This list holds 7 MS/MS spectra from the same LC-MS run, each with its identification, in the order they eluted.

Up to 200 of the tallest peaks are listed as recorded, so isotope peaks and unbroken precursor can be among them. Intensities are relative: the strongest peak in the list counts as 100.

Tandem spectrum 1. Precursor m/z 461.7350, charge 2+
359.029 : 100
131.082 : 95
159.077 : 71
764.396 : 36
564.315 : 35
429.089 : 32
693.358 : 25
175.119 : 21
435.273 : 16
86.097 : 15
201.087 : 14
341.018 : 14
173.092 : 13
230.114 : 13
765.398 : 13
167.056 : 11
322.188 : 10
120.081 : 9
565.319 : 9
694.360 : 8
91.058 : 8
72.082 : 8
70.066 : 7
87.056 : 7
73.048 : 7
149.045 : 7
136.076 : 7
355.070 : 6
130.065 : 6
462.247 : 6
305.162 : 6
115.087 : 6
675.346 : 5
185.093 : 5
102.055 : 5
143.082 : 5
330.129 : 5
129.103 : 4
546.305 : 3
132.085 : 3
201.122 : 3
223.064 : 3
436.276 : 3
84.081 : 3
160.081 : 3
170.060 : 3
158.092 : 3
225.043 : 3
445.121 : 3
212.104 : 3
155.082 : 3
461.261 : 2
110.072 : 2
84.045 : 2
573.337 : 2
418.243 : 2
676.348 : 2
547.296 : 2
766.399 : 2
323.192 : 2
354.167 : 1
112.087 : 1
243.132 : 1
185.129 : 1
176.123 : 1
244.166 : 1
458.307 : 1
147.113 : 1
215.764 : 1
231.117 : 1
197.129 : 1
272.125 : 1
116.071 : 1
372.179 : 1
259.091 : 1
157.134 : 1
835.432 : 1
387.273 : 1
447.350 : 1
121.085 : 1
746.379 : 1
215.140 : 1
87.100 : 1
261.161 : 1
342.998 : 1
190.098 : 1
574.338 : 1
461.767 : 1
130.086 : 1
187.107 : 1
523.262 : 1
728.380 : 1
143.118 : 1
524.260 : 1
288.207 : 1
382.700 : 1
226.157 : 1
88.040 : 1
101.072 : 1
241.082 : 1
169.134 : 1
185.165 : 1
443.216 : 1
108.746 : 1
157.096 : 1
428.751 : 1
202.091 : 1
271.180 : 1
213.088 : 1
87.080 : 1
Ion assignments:
175.119  y1
322.188  y2
435.273  y3
564.315  y4
693.358  y5
764.396  y6
382.700  y6^2
835.432  y7
159.077  b2
230.114  b3
158.092  y1-NH3
305.162  y2-NH3
418.243  y3-NH3
546.305  y4-H2O
675.346  y5-H2O
746.379  y6-H2O
212.104  b3-H2O
131.082  a2
115.087  internal AA-CO
143.082  internal AA
173.092  internal AE-CO
201.087  internal AE
215.140  internal EL-CO
241.082  internal EE-H2O
243.132  internal EL
259.091  internal EE
261.161  internal LF
272.125  internal AAE
330.129  internal AEE
354.167  internal EEL-H2O
372.179  internal EEL
443.216  internal AEEL
84.045  immonium E-H2O
86.097  immonium L/I
102.055  immonium E
112.087  immonium R-NH3
120.081  immonium F
87.100  immonium L/I isotope
121.085  immonium F isotope
132.085  a2 isotope
160.081  b2 isotope
176.123  y1 isotope
202.091  internal AE isotope
231.117  b3 isotope
323.192  y2 isotope
436.276  y3 isotope
565.319  y4 isotope
676.348  y5-H2O isotope
694.360  y5 isotope
765.398  y6 isotope
766.399  y6 2nd isotope
Potential peptides: {"SAAEELFR": 0.99}

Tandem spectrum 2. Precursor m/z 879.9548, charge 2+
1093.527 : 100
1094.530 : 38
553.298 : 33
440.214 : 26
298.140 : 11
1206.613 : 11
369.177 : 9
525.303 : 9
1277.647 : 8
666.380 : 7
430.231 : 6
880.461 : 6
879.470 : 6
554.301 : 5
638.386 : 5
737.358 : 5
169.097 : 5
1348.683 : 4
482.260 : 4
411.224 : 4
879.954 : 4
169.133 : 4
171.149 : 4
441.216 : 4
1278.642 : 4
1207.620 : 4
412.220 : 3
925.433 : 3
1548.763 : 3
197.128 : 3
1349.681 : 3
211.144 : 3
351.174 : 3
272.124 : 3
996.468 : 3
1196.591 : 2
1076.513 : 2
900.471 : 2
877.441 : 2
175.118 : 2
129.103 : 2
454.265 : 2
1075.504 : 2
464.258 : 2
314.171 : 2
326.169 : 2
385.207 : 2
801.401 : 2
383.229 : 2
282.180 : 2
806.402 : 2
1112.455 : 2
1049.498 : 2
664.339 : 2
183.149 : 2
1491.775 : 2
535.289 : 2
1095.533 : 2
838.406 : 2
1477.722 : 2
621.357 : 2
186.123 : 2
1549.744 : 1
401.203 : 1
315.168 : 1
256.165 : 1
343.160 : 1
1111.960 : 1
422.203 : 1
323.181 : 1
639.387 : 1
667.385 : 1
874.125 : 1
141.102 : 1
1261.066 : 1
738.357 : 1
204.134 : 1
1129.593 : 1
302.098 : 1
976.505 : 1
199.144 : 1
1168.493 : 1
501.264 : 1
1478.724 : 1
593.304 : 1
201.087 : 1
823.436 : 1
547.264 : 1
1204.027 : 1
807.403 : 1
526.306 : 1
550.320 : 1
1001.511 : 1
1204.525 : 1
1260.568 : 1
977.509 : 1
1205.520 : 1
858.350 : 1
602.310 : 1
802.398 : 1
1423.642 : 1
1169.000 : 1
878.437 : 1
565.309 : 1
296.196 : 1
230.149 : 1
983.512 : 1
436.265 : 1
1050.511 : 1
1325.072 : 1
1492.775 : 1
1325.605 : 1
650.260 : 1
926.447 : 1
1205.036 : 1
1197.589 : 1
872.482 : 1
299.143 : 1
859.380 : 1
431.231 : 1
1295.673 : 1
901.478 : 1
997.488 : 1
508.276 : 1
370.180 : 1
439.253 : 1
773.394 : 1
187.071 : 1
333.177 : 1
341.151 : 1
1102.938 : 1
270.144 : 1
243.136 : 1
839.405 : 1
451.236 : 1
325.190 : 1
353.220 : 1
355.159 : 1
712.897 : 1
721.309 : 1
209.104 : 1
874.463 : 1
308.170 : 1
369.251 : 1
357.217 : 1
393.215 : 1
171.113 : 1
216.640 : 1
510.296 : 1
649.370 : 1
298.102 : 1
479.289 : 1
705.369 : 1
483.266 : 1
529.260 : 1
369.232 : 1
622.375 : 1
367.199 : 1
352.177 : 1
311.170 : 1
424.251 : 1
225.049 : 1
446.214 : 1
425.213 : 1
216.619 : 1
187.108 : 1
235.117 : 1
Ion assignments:
175.118  y1
425.213  y3
737.358  y7
838.406  y8
925.433  y9
996.468  y10
1093.527  y11
547.264  y11^2
1277.647  y13
1348.683  y14
1477.722  y15
1548.763  y16
211.144  b2
282.180  b3
411.224  b4
482.260  b5
553.298  b6
666.380  b7
1075.504  y11-H2O
393.215  b4-H2O
535.289  b6-H2O
183.149  a2
383.229  a4
454.265  a5
525.303  a6
638.386  a7
879.954  parent^2
141.102  internal PA-CO
169.097  internal PA
201.087  internal AE
256.165  internal AAI
272.124  internal AEA
298.140  internal PAE
343.160  internal AEAA
353.220  internal AAIP
369.177  internal PAEA
385.207  internal EAAI
440.214  internal PAEAA
299.143  internal PAE isotope
370.180  internal PAEA isotope
441.216  internal PAEAA isotope
483.266  b5 isotope
526.306  a6 isotope
554.301  b6 isotope
639.387  a7 isotope
667.385  b7 isotope
738.357  y7 isotope
839.405  y8 isotope
880.461  parent^2 isotope
1076.513  y11-H2O isotope
1094.530  y11 isotope
1095.533  y11 2nd isotope
1278.642  y13 isotope
1349.681  y14 isotope
1478.724  y15 isotope
Potential peptides: {"IPAEAAIPASTPSGASYR": 0.99}

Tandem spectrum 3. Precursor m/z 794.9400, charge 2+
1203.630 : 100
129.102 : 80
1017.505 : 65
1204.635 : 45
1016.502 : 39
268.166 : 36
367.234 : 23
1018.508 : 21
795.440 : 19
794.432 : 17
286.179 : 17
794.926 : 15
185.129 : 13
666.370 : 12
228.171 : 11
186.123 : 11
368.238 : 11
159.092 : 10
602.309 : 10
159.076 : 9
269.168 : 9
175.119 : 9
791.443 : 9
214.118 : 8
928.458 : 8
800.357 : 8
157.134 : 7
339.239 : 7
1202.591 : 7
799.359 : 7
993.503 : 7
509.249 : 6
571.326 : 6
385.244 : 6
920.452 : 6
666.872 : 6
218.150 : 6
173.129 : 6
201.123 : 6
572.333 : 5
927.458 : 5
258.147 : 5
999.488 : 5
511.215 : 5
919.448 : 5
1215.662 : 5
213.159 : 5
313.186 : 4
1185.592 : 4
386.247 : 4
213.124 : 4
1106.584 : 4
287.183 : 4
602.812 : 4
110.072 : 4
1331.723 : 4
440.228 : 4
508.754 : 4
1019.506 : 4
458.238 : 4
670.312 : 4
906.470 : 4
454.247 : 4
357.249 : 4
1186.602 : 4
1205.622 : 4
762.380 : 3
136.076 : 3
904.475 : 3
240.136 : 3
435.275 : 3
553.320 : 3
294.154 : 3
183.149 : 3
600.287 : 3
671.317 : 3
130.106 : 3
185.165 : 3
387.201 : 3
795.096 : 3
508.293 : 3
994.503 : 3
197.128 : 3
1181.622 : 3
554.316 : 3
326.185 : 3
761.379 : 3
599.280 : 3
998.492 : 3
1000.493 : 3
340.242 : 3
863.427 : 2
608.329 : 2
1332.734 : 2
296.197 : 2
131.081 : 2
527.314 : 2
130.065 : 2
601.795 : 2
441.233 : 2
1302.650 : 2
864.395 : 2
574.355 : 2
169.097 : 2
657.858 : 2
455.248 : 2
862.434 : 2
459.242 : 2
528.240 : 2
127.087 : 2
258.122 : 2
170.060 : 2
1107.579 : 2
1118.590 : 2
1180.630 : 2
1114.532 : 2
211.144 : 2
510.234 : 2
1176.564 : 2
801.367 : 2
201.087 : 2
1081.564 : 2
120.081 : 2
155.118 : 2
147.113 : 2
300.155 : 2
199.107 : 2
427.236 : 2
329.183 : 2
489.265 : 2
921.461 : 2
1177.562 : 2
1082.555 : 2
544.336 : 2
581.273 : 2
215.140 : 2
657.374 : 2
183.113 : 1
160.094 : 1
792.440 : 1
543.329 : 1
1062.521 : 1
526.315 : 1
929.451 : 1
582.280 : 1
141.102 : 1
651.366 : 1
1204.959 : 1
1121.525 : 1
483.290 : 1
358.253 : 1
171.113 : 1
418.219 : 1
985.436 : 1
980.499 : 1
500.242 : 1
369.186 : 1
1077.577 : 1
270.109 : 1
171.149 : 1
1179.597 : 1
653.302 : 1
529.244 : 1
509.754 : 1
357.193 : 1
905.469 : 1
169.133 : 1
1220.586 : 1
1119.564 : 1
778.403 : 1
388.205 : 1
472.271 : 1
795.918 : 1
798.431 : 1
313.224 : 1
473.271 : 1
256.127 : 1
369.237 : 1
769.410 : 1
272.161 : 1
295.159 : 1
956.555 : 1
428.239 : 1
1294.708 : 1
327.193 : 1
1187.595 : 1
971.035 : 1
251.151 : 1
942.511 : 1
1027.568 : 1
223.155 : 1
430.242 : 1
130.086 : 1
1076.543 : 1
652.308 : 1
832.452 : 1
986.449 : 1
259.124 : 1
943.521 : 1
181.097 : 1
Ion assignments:
175.119  y1
435.275  y3
791.443  y6
906.470  y7
993.503  y8
1106.584  y9
1203.630  y10
1331.723  y11
666.370  y11^2
159.076  b2
258.147  b3
483.290  b5
798.431  b8
657.374  y11-H2O^2
657.858  y11-NH3^2
240.136  b3-H2O
131.081  a2
339.239  internal KPL
120.081  immonium F
340.242  internal KPL isotope
666.872  y11^2 isotope
792.440  y6 isotope
994.503  y8 isotope
1107.579  y9 isotope
1204.635  y10 isotope
1332.734  y11 isotope
Potential peptides: {"SAVKPLSDQVEFLR": 0.99}
Probably co-isolated: ALTVWPGTGSQAAEKA, 2+, precursor 793.91. Ions: b2 185.129, y2 218.150, b3 286.179, b4 385.244, y5 489.265, b5 571.326, y8 761.379, y9 862.434, y10 919.448, y11 1016.502, y12 1202.591

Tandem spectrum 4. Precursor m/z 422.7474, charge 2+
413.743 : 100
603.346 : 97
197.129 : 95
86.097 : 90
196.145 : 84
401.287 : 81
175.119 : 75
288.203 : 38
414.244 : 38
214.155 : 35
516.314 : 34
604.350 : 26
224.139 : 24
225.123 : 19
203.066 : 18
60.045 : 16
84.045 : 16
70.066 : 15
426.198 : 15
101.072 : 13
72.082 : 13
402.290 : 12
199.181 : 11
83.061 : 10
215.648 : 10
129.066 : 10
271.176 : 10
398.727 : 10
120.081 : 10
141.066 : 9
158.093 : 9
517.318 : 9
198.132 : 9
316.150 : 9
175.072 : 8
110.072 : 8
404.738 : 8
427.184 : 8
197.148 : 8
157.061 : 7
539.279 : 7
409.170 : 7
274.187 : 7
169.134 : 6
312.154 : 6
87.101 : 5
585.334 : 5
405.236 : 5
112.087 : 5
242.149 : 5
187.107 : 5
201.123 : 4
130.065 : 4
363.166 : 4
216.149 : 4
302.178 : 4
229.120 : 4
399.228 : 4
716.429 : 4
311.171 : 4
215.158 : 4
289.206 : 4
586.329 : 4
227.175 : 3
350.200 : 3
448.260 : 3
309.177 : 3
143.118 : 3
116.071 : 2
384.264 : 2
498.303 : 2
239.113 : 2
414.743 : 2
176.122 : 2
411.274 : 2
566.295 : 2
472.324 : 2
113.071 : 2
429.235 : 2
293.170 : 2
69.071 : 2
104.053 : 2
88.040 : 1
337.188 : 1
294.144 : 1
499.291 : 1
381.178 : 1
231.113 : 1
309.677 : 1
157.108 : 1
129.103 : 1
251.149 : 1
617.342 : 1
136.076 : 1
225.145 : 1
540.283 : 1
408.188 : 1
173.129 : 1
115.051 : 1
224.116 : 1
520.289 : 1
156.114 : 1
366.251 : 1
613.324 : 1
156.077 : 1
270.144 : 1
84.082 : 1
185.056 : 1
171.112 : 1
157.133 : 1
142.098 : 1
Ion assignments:
175.119  y1
288.203  y2
401.287  y3
516.314  y4
603.346  y5
302.178  y5^2
716.429  y6
242.149  b2
157.108  y1-H2O
158.093  y1-NH3
271.176  y2-NH3
384.264  y3-NH3
498.303  y4-H2O
499.291  y4-NH3
585.334  y5-H2O
293.170  y5-H2O^2
224.139  b2-H2O
225.123  b2-NH3
311.171  b3-H2O
312.154  b3-NH3
426.198  b4-H2O
427.184  b4-NH3
539.279  b5-H2O
101.072  a1
214.155  a2
413.743  parent-H2O^2
173.129  internal LS-CO
175.072  internal SD-CO
185.056  internal SD-H2O
199.181  internal LL-CO
201.123  internal LS
203.066  internal SD
227.175  internal LL
229.120  internal DL
316.150  internal LSD
429.235  internal LSDL
60.045  immonium S
84.045  immonium Q-NH3
86.097  immonium L/I
88.040  immonium D
112.087  immonium R-NH3
87.101  immonium L/I isotope
176.122  y1 isotope
215.158  a2 isotope
225.145  b2-H2O isotope
289.206  y2 isotope
402.290  y3 isotope
414.244  parent-H2O^2 isotope
414.743  parent-H2O^2 2nd isotope
517.318  y4 isotope
540.283  b5-H2O isotope
604.350  y5 isotope
Potential peptides: {"QLSDLLR": 0.99}

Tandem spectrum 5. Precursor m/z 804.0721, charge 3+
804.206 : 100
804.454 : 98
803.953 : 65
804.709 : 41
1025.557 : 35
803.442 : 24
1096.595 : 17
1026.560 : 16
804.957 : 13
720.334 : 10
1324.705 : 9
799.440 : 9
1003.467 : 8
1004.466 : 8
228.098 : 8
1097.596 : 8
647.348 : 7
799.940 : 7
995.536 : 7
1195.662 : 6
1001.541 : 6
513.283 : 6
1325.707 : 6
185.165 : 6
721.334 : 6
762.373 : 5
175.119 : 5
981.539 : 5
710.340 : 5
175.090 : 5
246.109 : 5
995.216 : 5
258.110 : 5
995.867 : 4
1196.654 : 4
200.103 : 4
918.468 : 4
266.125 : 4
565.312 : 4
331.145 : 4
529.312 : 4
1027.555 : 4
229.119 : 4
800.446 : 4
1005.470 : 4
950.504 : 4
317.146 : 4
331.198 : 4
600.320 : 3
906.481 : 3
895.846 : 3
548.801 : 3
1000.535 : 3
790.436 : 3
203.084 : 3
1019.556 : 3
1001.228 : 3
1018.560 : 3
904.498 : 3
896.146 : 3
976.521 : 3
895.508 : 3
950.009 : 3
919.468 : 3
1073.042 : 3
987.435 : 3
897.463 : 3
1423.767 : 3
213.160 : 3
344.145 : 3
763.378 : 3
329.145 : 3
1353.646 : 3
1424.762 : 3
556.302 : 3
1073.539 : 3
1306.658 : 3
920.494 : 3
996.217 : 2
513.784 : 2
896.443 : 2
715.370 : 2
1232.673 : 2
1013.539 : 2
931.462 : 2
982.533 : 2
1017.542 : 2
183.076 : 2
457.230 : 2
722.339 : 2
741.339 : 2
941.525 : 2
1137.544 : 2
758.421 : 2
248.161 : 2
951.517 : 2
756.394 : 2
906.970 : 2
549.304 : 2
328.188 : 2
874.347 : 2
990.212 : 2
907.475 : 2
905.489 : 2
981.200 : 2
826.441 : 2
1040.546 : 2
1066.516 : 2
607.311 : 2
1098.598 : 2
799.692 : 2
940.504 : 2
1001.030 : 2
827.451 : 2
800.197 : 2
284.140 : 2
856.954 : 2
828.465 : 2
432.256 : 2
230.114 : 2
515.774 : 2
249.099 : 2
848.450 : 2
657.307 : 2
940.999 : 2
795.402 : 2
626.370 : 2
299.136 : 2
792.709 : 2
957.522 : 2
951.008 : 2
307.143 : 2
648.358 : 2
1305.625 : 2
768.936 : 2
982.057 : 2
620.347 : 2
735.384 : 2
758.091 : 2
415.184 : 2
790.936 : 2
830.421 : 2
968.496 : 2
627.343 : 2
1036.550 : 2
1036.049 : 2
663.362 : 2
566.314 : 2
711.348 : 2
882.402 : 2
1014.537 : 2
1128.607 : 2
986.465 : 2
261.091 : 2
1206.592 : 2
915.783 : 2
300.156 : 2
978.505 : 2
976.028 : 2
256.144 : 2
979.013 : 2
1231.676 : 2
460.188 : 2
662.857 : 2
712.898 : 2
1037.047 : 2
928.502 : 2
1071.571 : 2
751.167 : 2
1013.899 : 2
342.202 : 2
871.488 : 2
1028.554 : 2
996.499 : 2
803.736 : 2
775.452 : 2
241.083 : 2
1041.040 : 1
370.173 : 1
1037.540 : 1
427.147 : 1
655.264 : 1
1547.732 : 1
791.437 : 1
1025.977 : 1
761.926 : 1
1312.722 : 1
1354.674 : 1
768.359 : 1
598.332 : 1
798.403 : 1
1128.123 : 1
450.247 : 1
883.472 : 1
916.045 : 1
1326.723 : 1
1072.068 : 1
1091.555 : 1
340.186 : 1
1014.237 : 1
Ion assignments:
307.143  y2
600.320  y5
928.502  y8
1025.557  y9
513.283  y9^2
1096.595  y10
548.801  y10^2
1195.662  y11
598.332  y11^2
1324.705  y12
662.857  y12^2
1423.767  y13
768.936  y14^2
826.441  y15^2
940.504  y17^2
976.028  y18^2
1040.546  y19^2
203.084  b2
331.145  b3
460.188  b4
987.435  b9
175.090  a2
798.403  parent-NH3^3
300.156  internal ADL
328.188  internal DLV
329.145  internal AQE
342.202  internal LDL
344.145  internal DLD
415.184  internal ADLD
457.230  internal DLDL
513.784  y9^2 isotope
549.304  y10^2 isotope
663.362  y12^2 isotope
940.999  y17^2 isotope
1026.560  y9 isotope
1027.555  y9 2nd isotope
1028.554  y9 3rd isotope
1041.040  y19^2 isotope
1097.596  y10 isotope
1098.598  y10 2nd isotope
1325.707  y12 isotope
1424.762  y13 isotope
Potential peptides: {"MAQEADLDLVEVAPTARPPVC[+57.0215]K": 0.99}
Probably co-isolated: HQAIVSNIGHFDNEIDMAGLTK, 3+, precursor 804.07. Ions: y2 248.161, b2 266.125, b4 450.247, y6 620.347, y8 848.450, b9 920.494

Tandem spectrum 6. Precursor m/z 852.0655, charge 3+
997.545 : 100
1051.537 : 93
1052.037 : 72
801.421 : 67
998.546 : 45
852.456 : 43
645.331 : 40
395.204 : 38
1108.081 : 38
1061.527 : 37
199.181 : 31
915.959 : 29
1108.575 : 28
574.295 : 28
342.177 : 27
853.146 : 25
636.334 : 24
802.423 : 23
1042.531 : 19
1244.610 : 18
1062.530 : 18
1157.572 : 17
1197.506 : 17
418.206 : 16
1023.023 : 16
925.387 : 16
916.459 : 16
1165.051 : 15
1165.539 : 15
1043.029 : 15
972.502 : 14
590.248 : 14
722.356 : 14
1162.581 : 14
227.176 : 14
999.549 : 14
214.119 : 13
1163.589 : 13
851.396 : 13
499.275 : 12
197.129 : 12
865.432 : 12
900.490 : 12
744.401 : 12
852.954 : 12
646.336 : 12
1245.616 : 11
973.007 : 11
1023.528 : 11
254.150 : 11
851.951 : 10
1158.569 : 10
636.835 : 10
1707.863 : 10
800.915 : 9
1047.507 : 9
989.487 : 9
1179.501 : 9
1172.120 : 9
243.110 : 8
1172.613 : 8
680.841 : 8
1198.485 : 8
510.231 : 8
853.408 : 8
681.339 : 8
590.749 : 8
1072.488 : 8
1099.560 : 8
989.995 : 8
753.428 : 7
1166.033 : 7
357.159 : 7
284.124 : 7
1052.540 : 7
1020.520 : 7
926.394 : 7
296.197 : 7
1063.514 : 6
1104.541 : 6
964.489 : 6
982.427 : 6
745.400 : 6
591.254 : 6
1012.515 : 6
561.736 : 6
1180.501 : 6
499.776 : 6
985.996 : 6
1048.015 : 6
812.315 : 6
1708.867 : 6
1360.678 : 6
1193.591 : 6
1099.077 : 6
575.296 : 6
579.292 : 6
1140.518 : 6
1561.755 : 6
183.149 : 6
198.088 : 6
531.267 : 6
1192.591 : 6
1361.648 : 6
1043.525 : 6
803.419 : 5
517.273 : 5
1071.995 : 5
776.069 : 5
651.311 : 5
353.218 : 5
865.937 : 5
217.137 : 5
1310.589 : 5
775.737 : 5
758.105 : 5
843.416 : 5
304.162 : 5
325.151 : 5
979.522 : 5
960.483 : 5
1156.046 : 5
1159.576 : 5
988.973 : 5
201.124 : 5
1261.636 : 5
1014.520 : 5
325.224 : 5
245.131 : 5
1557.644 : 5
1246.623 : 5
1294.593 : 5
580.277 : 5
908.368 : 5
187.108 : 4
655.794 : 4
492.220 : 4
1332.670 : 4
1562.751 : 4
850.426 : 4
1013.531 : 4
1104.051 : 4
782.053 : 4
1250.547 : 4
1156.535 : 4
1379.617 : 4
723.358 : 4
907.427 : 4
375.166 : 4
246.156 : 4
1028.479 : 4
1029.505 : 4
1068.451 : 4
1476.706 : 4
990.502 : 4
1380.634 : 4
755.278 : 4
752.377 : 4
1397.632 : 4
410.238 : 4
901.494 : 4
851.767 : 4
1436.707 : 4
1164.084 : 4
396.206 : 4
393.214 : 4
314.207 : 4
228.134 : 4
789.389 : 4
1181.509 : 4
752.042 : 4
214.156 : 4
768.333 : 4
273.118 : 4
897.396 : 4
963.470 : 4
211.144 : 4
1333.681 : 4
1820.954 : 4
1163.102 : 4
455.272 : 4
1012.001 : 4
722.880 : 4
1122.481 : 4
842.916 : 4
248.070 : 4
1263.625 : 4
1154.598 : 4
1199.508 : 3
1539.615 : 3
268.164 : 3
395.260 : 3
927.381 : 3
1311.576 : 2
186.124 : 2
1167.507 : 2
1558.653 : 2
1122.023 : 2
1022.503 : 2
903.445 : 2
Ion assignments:
418.206  y4
517.273  y5
574.295  y6
645.331  y7
744.401  y8
801.421  y9
900.490  y10
997.545  y11
499.275  y11^2
1157.572  y12
579.292  y12^2
1244.610  y13
375.166  b3
755.278  b6
812.315  b7
925.387  b8
1197.506  b12
1310.589  b13
1397.632  b14
1557.644  b15
273.118  y2-NH3
979.522  y11-H2O
357.159  b3-H2O
908.368  b8-NH3
1122.481  b11-H2O
1179.501  b12-H2O
1379.617  b14-H2O
897.396  a8
214.119  internal GVG
228.134  internal GLG
254.150  internal PVG
353.218  internal PVGV
499.776  y11^2 isotope
575.296  y6 isotope
646.336  y7 isotope
745.400  y8 isotope
802.423  y9 isotope
901.494  y10 isotope
926.394  b8 isotope
998.546  y11 isotope
999.549  y11 2nd isotope
1158.569  y12 isotope
1159.576  y12 2nd isotope
1180.501  b12-H2O isotope
1181.509  b12-H2O 2nd isotope
1245.616  y13 isotope
1246.623  y13 2nd isotope
1558.653  b15 isotope
Potential peptides: {"NPYGYC[+57.0215]GLGGTGLSC[+57.0215]PVGVAGVGADR": 0.99}

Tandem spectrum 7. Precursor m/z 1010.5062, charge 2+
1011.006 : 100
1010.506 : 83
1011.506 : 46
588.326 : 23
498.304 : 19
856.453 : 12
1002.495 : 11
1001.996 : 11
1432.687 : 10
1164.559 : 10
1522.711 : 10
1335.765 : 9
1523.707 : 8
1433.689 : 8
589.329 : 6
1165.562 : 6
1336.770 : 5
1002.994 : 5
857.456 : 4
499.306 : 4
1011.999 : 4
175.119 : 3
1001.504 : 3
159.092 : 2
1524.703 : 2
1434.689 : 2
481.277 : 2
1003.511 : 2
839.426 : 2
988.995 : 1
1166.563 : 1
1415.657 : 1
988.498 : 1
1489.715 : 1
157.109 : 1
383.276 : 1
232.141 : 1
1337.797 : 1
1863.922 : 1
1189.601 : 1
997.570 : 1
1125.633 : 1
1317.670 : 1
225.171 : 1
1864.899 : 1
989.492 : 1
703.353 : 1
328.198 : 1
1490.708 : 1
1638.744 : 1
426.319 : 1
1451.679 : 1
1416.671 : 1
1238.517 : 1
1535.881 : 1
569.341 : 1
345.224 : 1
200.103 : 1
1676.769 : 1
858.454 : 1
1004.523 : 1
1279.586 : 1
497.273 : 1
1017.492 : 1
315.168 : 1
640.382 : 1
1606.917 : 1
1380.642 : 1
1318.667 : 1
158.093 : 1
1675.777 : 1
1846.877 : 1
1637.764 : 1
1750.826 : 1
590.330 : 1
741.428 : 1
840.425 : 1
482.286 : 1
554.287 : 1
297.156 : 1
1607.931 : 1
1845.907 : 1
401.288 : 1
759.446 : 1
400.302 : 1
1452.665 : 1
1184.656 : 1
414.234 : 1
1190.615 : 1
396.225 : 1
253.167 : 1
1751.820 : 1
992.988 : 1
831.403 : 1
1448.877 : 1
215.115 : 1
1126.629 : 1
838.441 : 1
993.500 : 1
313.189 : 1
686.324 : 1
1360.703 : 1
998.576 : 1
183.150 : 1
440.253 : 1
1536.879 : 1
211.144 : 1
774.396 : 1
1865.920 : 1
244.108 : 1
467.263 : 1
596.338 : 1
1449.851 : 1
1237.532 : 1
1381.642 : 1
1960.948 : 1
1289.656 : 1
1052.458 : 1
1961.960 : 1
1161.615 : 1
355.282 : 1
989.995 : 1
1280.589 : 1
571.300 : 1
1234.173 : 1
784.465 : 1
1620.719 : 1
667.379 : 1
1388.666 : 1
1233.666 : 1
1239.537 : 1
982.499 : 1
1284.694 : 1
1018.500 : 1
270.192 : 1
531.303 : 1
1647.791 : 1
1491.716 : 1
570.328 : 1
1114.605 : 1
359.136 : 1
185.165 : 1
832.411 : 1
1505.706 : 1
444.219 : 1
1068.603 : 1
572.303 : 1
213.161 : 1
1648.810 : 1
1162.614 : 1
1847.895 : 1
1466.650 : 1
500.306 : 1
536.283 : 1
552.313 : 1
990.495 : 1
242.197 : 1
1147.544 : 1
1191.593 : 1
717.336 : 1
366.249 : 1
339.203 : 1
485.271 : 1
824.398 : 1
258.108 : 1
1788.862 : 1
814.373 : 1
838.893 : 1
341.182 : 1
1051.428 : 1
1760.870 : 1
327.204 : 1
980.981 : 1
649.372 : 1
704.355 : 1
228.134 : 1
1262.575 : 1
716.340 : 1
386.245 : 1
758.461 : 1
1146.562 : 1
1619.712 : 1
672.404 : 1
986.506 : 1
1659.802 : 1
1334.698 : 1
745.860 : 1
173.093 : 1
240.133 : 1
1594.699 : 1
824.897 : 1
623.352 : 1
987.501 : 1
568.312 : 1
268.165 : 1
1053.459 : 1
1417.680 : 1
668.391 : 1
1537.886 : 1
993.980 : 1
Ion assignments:
175.119  y1
232.141  y2
345.224  y3
531.303  y4
588.326  y5
703.353  y6
831.403  y7
1017.492  y8
1164.559  y9
1279.586  y10
1380.642  y11
1451.679  y12
1522.711  y13
1750.826  y15
1863.922  y16
270.192  b2
383.276  b3
498.304  b4
569.341  b5
640.382  b6
741.428  b7
856.453  b8
1003.511  b9
1189.601  b10
1317.670  b11
1432.687  b12
1489.715  b13
1675.777  b14
1788.862  b15
1845.907  b16
157.109  y1-H2O
158.093  y1-NH3
215.115  y2-NH3
328.198  y3-NH3
571.300  y5-NH3
686.324  y6-NH3
1146.562  y9-H2O
1147.544  y9-NH3
1262.575  y10-NH3
717.336  y12-H2O^2
1619.712  y14-H2O
1620.719  y14-NH3
1846.877  y16-NH3
253.167  b2-NH3
366.249  b3-NH3
481.277  b4-NH3
552.313  b5-NH3
623.352  b6-NH3
838.441  b8-H2O
839.426  b8-NH3
986.506  b9-NH3
1415.657  b12-NH3
242.197  a2
355.282  a3
1647.791  a14
1760.870  a15
1001.504  parent-H2O^2
1001.996  parent-NH3^2
1010.506  parent^2
173.093  internal AT
244.108  internal GW
258.108  internal DAA
359.136  internal DGW
159.092  immonium W
499.306  b4 isotope
500.306  b4 2nd isotope
589.329  y5 isotope
590.330  y5 2nd isotope
704.355  y6 isotope
832.411  y7 isotope
840.425  b8-NH3 isotope
857.456  b8 isotope
858.454  b8 2nd isotope
987.501  b9-NH3 isotope
1002.495  parent-NH3^2 isotope
1002.994  parent-NH3^2 2nd isotope
1004.523  b9 isotope
1011.006  parent^2 isotope
1011.506  parent^2 2nd isotope
1011.999  parent^2 3rd isotope
1018.500  y8 isotope
1165.562  y9 isotope
1166.563  y9 2nd isotope
1280.589  y10 isotope
1318.667  b11 isotope
1381.642  y11 isotope
1416.671  b12-NH3 isotope
1417.680  b12-NH3 2nd isotope
1433.689  b12 isotope
1434.689  b12 2nd isotope
1490.708  b13 isotope
1491.716  b13 2nd isotope
1523.707  y13 isotope
1524.703  y13 2nd isotope
1676.769  b14 isotope
1751.820  y15 isotope
1847.895  y16-NH3 isotope
Potential peptides: {"RILDAATDFWQDGWIGR": 0.99}
Probably co-isolated: SAVGVASLPLGAPVEVEVVAR, 2+, precursor 1010.58. Ions: b4 315.168, b5 414.234, b6 485.271, b7 572.303, y6 672.404, y9 997.570, y10 1068.603, y11 1125.633, y13 1335.765, y15 1535.881, y16 1606.917

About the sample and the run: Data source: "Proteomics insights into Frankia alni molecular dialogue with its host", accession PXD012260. organism=Frankia alni ACN14a. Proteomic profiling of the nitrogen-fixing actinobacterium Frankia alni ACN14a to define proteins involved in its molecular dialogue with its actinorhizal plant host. enzyme=trypsin. Recorded on Q Exactive.